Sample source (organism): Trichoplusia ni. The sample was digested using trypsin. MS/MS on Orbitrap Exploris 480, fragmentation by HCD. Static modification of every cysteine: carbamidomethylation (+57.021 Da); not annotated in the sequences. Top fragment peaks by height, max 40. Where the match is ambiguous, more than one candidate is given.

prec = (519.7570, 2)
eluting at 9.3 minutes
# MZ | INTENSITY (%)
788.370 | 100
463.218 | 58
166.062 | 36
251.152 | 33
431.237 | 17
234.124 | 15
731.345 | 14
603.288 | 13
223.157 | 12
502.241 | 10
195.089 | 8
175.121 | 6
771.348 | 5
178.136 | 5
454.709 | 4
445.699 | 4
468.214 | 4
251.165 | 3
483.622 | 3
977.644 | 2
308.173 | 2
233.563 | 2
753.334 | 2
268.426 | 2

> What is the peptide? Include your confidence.
IHGQGDGQAR, probability 0.99

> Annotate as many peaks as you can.
175.121 y1, 431.237 y4, 603.288 y6, 731.345 y7, 788.370 y8, 463.218 y9^2, 251.152 b2, 308.173 b3, 771.348 y8-NH3, 454.709 y9-NH3^2, 223.157 a2, 195.089 HG internal